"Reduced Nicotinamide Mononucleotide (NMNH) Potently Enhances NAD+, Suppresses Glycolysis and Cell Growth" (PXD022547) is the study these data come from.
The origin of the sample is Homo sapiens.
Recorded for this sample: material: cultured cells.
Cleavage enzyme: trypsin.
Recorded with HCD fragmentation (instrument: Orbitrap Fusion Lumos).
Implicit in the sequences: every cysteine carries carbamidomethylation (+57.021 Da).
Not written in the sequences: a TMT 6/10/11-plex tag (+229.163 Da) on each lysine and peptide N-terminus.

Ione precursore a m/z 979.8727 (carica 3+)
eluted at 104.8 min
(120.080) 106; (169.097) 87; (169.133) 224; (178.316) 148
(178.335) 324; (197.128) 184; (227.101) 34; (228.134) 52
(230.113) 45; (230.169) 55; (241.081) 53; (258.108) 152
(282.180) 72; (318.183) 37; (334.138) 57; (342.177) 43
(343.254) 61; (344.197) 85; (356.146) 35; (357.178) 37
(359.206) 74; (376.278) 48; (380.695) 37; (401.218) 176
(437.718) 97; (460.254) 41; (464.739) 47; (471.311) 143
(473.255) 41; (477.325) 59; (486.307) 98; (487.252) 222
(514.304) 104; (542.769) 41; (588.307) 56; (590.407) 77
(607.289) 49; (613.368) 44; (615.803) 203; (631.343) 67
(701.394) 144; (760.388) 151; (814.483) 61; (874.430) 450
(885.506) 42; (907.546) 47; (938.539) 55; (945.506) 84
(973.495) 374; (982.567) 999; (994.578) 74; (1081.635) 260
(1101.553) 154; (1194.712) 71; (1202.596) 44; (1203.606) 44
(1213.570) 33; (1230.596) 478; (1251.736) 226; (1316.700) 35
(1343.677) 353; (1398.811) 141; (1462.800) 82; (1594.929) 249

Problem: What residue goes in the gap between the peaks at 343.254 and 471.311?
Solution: The interval measures 128.057 and matches glutamine (Q), residue mass 128.059.

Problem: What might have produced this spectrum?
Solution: LQCENVQEIPVFGIVPAIIQTPSR (firm)

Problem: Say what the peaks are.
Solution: 120.08 = immonium F; 169.10 = internal PA; 169.13 = internal PV-28; 197.13 = internal PV; 228.13 = internal VQ; 230.11 = internal QT; 230.17 = cleaved tag; 258.11 = internal QE; 282.18 = internal PAI; 318.18 = internal FGI; 342.18 = y3-17; 343.25 = b1; 344.20 = internal PVF; 357.18 = internal VQE; 359.21 = y3; 401.22 = internal PVFG; 460.25 = y4; 471.31 = b2; 514.30 = internal PVFGI; 588.31 = y5; 613.37 = internal PVFGIV; 631.34 = b3; 701.39 = y6; 760.39 = b4; 814.48 = y7; 874.43 = b5; 885.51 = y8; 945.51 = a6; 973.50 = b6; 982.57 = y9; 1081.64 = y10; 1101.55 = b7; 1194.71 = y11; 1202.60 = a8; 1203.61 = a8 isotope; 1213.57 = b8-17; 1230.60 = b8; 1251.74 = y12; 1343.68 = b9; 1398.81 = y13; 1594.93 = y15

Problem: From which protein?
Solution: Disintegrin and metalloproteinase domain-containing protein 9 (ADAM9, Q13443), residues 573 to 596.

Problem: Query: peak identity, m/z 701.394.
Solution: m/z 701.394 = y6; the last 6 residues (IQTPSR), charge 1+.